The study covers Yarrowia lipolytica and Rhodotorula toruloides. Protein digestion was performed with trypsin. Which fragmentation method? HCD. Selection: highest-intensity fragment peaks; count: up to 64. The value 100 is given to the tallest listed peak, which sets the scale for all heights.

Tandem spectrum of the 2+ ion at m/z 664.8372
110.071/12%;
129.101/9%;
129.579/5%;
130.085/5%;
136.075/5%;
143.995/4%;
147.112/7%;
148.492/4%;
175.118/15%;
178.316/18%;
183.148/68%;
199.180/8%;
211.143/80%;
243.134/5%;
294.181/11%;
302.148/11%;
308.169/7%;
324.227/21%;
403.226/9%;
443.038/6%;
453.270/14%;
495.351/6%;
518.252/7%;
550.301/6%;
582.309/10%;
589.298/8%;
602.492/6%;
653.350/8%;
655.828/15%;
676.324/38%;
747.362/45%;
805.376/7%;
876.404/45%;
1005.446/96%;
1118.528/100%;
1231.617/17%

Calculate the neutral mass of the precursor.
Result 1327.660 Da; calc: (m/z − 1.00728) × 2.

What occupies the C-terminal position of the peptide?
Residue: arginine (R).

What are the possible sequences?
#1 PLIEEASADVER (very strong, 99%)

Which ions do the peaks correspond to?
* 1118.528 = y10
* 1005.446 = y9
* 211.143 = b2
* 183.148 = a2
* 876.404 = y8
* 747.362 = y7
* 676.324 = y6
* 324.227 = b3
* 1231.617 = y11
* 175.118 = y1
* 655.828 = p-H2O++
* 453.270 = b4
* 582.309 = b5
* 403.226 = y3
* 589.298 = y5
* 653.350 = b6
* 518.252 = y4
* 243.134 = IE internal

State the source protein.
Structural maintenance of chromosomes protein 4 (FGENESH: predicted gene_9.458, A0A0K3CPZ1, Rhodotorula toruloides), residues 649 to 660.